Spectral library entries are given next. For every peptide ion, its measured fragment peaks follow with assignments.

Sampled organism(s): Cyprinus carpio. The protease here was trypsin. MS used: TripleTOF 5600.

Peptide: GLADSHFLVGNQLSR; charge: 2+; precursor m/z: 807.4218
110.0684 10 imm H
129.1022 58
130.0884 11
144.0710 10
147.1145 10
175.1150 10
176.1217 10
197.1263 16
243.1210 20
245.1244 11 y2-17
258.1577 10
297.1693 10
360.1874 11
372.1195 10
372.1544 21
380.2071 15
431.2291 26
442.1703 16
530.2969 19
544.3000 41
553.2808 15
563.2852 23
570.3710 36
576.3151 15
581.2891 26
614.2864 16
674.3649 100 y6
716.4071 15
722.3709 15 y13^2
728.3466 37 b7
756.4045 53 y7-17
773.4268 37 y7
801.4019 15
841.3972 13
841.4491 26
859.4653 11
886.5082 70 y8
940.5197 26
971.4550 15
990.4974 10
1013.0655 10
1028.0388 10
1033.5750 95 y9
1042.5184 10
1082.6039 10
1103.6010 48
1170.6558 26 y10
1202.6261 11
1202.7117 16
1208.5939 10
1215.6172 10
1257.6477 21 y11
1299.7471 84
1301.7593 10
1372.7098 26 y12
1372.7928 5
1485.6962 10
1703.8483 5
1754.0206 5
ID confidence: 99%

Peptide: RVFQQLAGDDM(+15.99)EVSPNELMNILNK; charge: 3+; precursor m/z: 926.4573
136.0823 10
186.0925 15
261.1538 25 y2
327.1633 15
329.1275 15
341.1501 19
341.2193 24 NIL internal
374.2439 41 y3
376.1794 15
381.1739 24
382.2136 15
400.2239 15
402.1142 45
472.2191 23
515.1984 30
517.2664 15
531.3017 29 b4
541.2599 15
561.2720 15
586.2390 44
593.3221 15 y10^2
657.2681 15
658.2736 15
659.3513 37 b5
694.8225 19 b12-18^2
732.4279 15
772.4470 35 b6
815.4930 15 a7
837.4297 15
843.4801 80 b7
845.4691 25
864.4348 24
882.4037 16
894.4599 15
899.4290 15
974.4940 15
983.4286 15
1015.5444 35 b9
1021.5021 15
1080.5244 15
1084.5527 19
1088.5861 19 y9
1130.5449 50 b10
1150.5724 19
1168.5857 24 y10-17
1185.6396 100 y10
1186.6675 15
1193.6399 19
1254.5771 15
1272.6632 50 y11
1273.6073 15
1277.6489 20
1321.6924 15
1342.6205 15
1371.6356 10
1371.7355 30 y12
1390.6537 10
1392.6771 10
1441.6519 15
1477.7335 15
1505.6600 15
1510.7277 15
1528.7692 15
1592.7604 15 b14
ID confidence: 99%

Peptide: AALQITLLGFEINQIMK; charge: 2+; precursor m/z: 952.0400
120.0833 26 imm F
215.1440 35
243.1553 17
256.1706 18 b3
258.1500 17
273.1923 17
302.1088 26
313.1853 17 ALQ internal
320.1570 18
325.1865 26
384.2239 26 b4
390.2075 26
391.2366 26 y3
412.1900 27
467.2229 17
468.2580 26
568.2631 31
580.3438 27 b6-18
633.3521 26
653.2706 17
666.4302 17
686.3658 17
689.3337 26
711.4445 35 b7
746.4310 27 y6
802.4174 17
806.5087 17 b8-18
824.5223 17 b8
842.0470 17
846.4246 17
855.4327 17
875.4482 17 y7
927.4402 17
937.4241 26
1007.5494 17
1009.4824 21
1009.5458 17
1023.5129 17
1049.5438 17
1055.5875 17
1061.5842 17
1063.5477 17
1079.5332 98
1080.5562 100
1091.5892 17
1153.6204 17
1193.5909 17
1242.6771 17
1306.6990 26
1306.8075 9
1323.6135 9
1323.6802 9
1350.7345 17
1374.7025 9
1374.7600 9
1406.7616 29 y12
1455.7996 17
1520.7848 9
1520.8452 11
1776.8612 9
ID confidence: 99%

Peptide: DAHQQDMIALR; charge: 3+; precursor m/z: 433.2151
104.0513 9 imm M
110.0714 6 imm H
120.0811 6
136.0715 2
158.0933 3 y1-17
175.1185 18 y1
185.1266 4 IA internal
217.1356 4 MI-28 internal
240.0967 2
245.1298 2 MI internal
266.1221 6 HQ internal
271.1751 11 y2-17
283.1435 3
288.2016 11 y2
303.6343 3
306.1224 4 b3-18
324.1313 17 b3
324.2010 4
325.1905 2
337.1593 3 AHQ internal
341.1552 5
342.2125 4 y3-17
348.1389 4 b6^2
354.1342 3
355.1278 3
359.2406 100 y3
367.1516 7
372.1537 3 QQD internal
381.1461 2
452.1906 8 b4
469.2246 5
472.3236 70 y4
473.3330 5
477.2467 3
492.1906 4
509.2140 9
538.2988 4
545.2077 2
553.2690 3
554.2683 4
563.2221 3 b5-17
580.2416 12 b5
590.2355 3
603.3658 17 y5
624.3101 4
660.2357 3
661.2144 2
677.2506 2 b6-18
678.2451 13 b6-17
695.2711 80 b6
695.3645 6
703.2742 2
709.4047 3
718.3037 2
718.3889 7 y6
720.3057 4
721.2864 1
746.3826 2
750.3250 4
781.2880 2
798.3214 6 a7
809.2952 7 b7-17
826.3134 25 b7
827.3333 3
ID confidence: 99%